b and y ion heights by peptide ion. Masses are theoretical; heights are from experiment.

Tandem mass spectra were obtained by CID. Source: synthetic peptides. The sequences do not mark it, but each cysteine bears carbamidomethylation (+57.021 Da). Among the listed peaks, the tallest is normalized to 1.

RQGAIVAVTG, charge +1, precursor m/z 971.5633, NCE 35
413.226 0.13 [b4] / 526.310 0.40 [b5] / 625.378 0.27 [b6] / 696.415 0.56 [b7] / 795.484 0.43 [b8] / 896.531 1.00 [b9]

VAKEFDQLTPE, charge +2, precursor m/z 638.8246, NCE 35
245.113 0.45 [y2] / 346.161 0.08 [y3] / 428.250 0.01 [b4] / 459.245 0.02 [y4] / 516.772 0.03 [b9^2] / 553.772 0.03 [y9^2] / 565.298 0.04 [b10^2] / 575.319 0.05 [b5]
587.304 0.03 [y5] / 589.290 0.02 [y10^2] / 690.346 0.03 [b6] / 702.330 0.03 [y6] / 818.404 0.03 [b7] / 931.488 0.13 [b8] / 978.441 0.02 [y8] / 1032.536 1.00 [b9]
1106.536 0.02 [y9]

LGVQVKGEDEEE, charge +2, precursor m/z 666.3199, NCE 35
270.181 0.08 [b3] / 277.103 0.07 [y2] / 313.205 0.02 [b6^2] / 398.240 0.17 [b4] / 406.146 0.02 [y3] / 418.169 0.01 [y7^2] / 463.751 0.09 [b9^2] / 467.704 0.03 [y8^2]
497.308 0.32 [b5] / 521.173 0.09 [y4] / 528.272 0.19 [b10^2] / 531.733 0.06 [y9^2] / 581.267 0.16 [y10^2] / 592.793 1.00 [b11^2] / 609.778 0.26 [y11^2] / 625.403 0.22 [b6]
650.215 0.05 [y5] / 682.425 0.03 [b7] / 707.237 0.20 [y6] / 811.467 0.24 [b8] / 835.332 0.47 [y7] / 926.494 0.19 [b9] / 934.400 0.35 [y8] / 1055.537 0.38 [b10]
1062.459 0.20 [y9] / 1161.527 0.02 [y10] / 1184.579 0.21 [b11] / 1218.548 0.05 [y11]

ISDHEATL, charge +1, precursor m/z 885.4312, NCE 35
453.209 0.11 [b4] / 570.288 0.16 [y5] / 582.252 0.60 [b5] / 653.289 1.00 [b6] / 685.315 0.09 [y6] / 754.337 0.94 [b7] / 772.347 0.10 [y7]

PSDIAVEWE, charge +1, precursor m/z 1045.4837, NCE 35
300.119 0.07 [b3] / 334.140 0.02 [y2] / 413.203 0.11 [b4] / 484.240 0.21 [b5] / 562.251 0.02 [y4] / 583.309 0.47 [b6] / 633.288 0.05 [y5] / 712.351 0.66 [b7]
746.372 0.04 [y6] / 861.399 0.02 [y7] / 898.430 1.00 [b8] / 948.431 0.01 [y8]

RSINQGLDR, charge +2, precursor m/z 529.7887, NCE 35
175.119 0.47 [y1] / 230.629 0.01 [y4^2] / 244.140 0.02 [b2] / 290.146 0.02 [y2] / 300.167 0.01 [b5^2] / 328.677 0.02 [b6^2] / 351.680 0.40 [y6^2] / 357.224 0.06 [b3]
403.230 0.02 [y3] / 408.222 0.03 [y7^2] / 442.733 0.02 [b8^2] / 451.738 0.02 [y8^2] / 460.251 0.08 [y4] / 471.267 0.07 [b4] / 588.310 0.04 [y5] / 599.326 0.13 [b5]
656.347 0.07 [b6] / 702.353 0.06 [y6] / 769.432 0.15 [b7] / 815.437 0.09 [y7] / 884.458 1.00 [b8] / 902.469 0.25 [y8]

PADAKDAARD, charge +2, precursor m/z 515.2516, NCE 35
169.097 0.08 [b2] / 242.132 0.02 [b5^2] / 284.124 0.53 [b3] / 290.146 0.05 [y2] / 299.645 0.02 [b6^2] / 335.164 0.01 [b7^2] / 338.175 0.08 [y6^2] / 355.161 0.43 [b4]
361.183 0.12 [y3] / 370.682 0.01 [b8^2] / 373.693 0.40 [y7^2] / 431.207 0.89 [y8^2] / 432.220 0.77 [y4] / 448.733 1.00 [b9^2] / 466.725 0.66 [y9^2] / 483.256 0.45 [b5]
547.247 0.98 [y5] / 598.283 0.18 [b6] / 669.320 0.05 [b7] / 675.342 0.55 [y6] / 740.357 0.04 [b8] / 746.379 0.75 [y7] / 861.406 0.40 [y8] / 896.458 0.03 [b9]
932.443 0.12 [y9]

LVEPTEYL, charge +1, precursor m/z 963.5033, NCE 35
424.208 0.01 [y3] / 439.255 0.06 [b4] / 540.303 0.03 [b5] / 622.308 1.00 [y5] / 669.345 0.43 [b6] / 751.351 0.25 [y6] / 832.409 0.95 [b7] / 850.419 0.05 [y7]

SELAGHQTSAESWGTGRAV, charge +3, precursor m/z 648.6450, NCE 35
217.082 0.04 [b2] / 345.224 0.10 [y3] / 402.246 0.20 [y4] / 412.698 0.02 [b8^2] / 417.217 0.06 [y8^2] / 456.215 0.02 [b9^2] / 458.225 0.04 [b5] / 491.733 0.08 [b10^2]
503.294 0.20 [y5] / 517.257 0.04 [y10^2] / 556.254 0.20 [b11^2] / 560.315 0.62 [y6] / 595.283 0.18 [b6] / 599.770 1.00 [b12^2] / 611.297 0.14 [y12^2] / 675.326 0.04 [y13^2]
692.810 0.34 [b13^2] / 721.321 0.20 [b14^2] / 746.394 0.10 [y7] / 771.845 0.32 [b15^2] / 800.355 0.44 [b16^2] / 807.885 0.06 [y16^2] / 824.390 0.02 [b8] / 833.426 0.08 [y8]
864.427 0.24 [y17^2] / 878.406 0.44 [b17^2] / 911.422 0.02 [b9] / 913.924 0.52 [b18^2] / 928.948 0.08 [y18^2] / 962.469 0.02 [y9] / 982.459 0.04 [b10] / 1111.501 0.06 [b11]
1198.533 0.06 [b12]

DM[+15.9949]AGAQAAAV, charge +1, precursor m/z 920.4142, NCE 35
459.256 0.03 [y5] / 462.165 0.02 [b5] / 587.315 0.02 [y7] / 590.224 0.08 [b6] / 658.352 0.05 [y8] / 661.261 0.20 [b7] / 732.298 0.56 [b8] / 803.335 1.00 [b9]

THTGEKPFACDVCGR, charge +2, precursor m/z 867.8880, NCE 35
340.162 0.08 [b3] / 376.190 0.01 [b7^2] / 392.171 0.03 [y3] / 397.183 0.02 [b4] / 491.239 0.19 [y4] / 492.705 0.03 [y8^2] / 526.226 0.14 [b5] / 541.231 0.02 [y9^2]
565.258 0.02 [b10^2] / 605.279 0.03 [y10^2] / 606.266 0.01 [y5] / 654.321 0.16 [b6] / 672.306 0.04 [b12^2] / 698.311 0.05 [y12^2] / 748.835 0.20 [y13^2] / 751.373 0.04 [b7]
752.321 0.03 [b13^2] / 766.297 0.11 [y6] / 817.364 0.08 [y14^2] / 837.334 0.14 [y7] / 969.479 0.03 [b9] / 984.403 0.03 [y8] / 1081.455 1.00 [y9] / 1129.510 0.02 [b10]
1209.550 0.14 [y10] / 1244.536 0.14 [b11] / 1338.593 0.03 [y11] / 1343.605 0.02 [b12] / 1395.614 0.19 [y12] / 1496.662 0.12 [y13] / 1560.657 0.02 [b14]

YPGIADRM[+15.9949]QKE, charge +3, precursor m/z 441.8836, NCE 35
148.060 0.03 [y1] / 261.123 0.08 [b2] / 354.179 0.06 [y5^2] / 387.201 0.02 [b7^2] / 411.692 0.01 [y6^2] / 431.229 0.02 [b4] / 447.211 0.03 [y7^2] / 503.753 0.06 [y8^2]
524.748 0.01 [b9^2] / 532.264 1.00 [y9^2] / 580.790 0.75 [y10^2] / 588.795 0.07 [b10^2] / 707.350 0.01 [y5]

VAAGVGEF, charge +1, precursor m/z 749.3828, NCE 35
299.171 0.17 [b4] / 352.150 0.06 [y3] / 398.240 0.43 [b5] / 451.219 0.09 [y4] / 455.261 0.14 [b6] / 508.240 0.25 [y5] / 579.277 0.85 [y6] / 584.304 1.00 [b7]
650.314 0.02 [y7]

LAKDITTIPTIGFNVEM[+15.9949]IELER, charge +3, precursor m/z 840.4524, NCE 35
304.162 0.07 [y2] / 313.223 0.01 [b3] / 417.246 0.18 [y3] / 428.250 0.03 [b4] / 468.229 0.03 [y7^2] / 477.287 0.01 [b9^2] / 517.763 0.02 [y8^2] / 527.811 0.05 [b10^2]
541.334 0.07 [b5] / 546.288 0.24 [y4] / 574.784 0.03 [y9^2] / 584.353 0.06 [b11^2] / 612.864 0.07 [b12^2] / 642.382 0.08 [b6] / 648.319 0.12 [y10^2] / 659.372 0.12 [y5]
676.829 0.07 [y11^2] / 686.398 0.03 [b13^2] / 733.371 0.18 [y12^2] / 743.430 0.21 [b7] / 783.895 0.14 [y13^2] / 792.953 0.13 [b15^2] / 806.408 0.18 [y6] / 832.422 0.58 [y14^2]
856.514 1.00 [b8] / 857.475 0.41 [b16^2] / 888.964 0.17 [y15^2] / 930.992 0.05 [b17^2] / 935.450 0.56 [y7] / 939.487 0.05 [y16^2] / 953.567 0.03 [b9] / 987.534 0.09 [b18^2]
990.011 0.05 [y17^2] / 1034.519 0.25 [y8] / 1046.553 0.02 [y18^2] / 1052.056 0.23 [b19^2] / 1054.614 0.09 [b10] / 1104.067 0.03 [y19^2] / 1108.598 0.09 [b20^2] / 1148.562 0.24 [y9]
1167.698 0.12 [b11] / 1173.119 0.07 [b21^2] / 1203.633 0.02 [y21^2] / 1224.720 0.06 [b12] / 1295.630 0.09 [y10] / 1352.651 0.30 [y11] / 1371.788 0.04 [b13] / 1465.736 0.02 [y12]
1566.783 0.01 [y13] / 1584.900 0.02 [b15] / 1663.836 0.03 [y14]